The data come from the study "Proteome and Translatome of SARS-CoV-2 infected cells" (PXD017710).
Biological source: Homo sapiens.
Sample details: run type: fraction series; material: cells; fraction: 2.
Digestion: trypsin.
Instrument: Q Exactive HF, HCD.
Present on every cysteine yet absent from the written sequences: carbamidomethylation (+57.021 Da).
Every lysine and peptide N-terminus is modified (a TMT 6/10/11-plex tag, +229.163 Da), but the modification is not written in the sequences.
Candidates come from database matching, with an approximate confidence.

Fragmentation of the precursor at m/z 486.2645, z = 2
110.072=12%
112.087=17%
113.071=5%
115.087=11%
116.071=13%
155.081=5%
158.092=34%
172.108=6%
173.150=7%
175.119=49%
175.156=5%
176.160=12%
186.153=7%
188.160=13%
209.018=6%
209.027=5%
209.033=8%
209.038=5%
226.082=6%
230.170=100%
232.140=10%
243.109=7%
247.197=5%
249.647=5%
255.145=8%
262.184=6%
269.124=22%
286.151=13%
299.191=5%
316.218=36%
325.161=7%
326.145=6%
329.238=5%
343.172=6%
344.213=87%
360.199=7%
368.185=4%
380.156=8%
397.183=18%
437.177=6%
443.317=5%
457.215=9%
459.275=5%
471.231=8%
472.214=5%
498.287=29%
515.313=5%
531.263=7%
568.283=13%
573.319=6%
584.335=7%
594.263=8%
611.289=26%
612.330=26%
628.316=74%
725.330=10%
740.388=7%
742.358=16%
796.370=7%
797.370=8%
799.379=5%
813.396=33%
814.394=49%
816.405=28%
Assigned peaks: 112.087: imm. R-NH3, 155.081: int. PG, 158.092: y1-NH3, 175.119: y1, 230.170: whole tag, 232.140: y2, 243.109: int. NQ, 269.124: int. PGN, 316.218: a1, 343.172: y3-NH3, 344.213: b1, 360.199: y3, 397.183: int. PGNQ, 457.215: y4-NH3, 498.287: b3, 531.263: y5, 584.335: a4, 611.289: y6-NH3, 612.330: b4, 628.316: y6, 740.388: b5
Proposed sequence: NPGNQGR
Assignment confidence: high
PTMs: only the fixed ones
Chemical formula: C36[13C]4H67N14[15N]O13
Precursor mass error: -0.3 ppm
Explained intensity: 59%
Bonds covered: 6 of 6
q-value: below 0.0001
Observed mass: 970.514 Da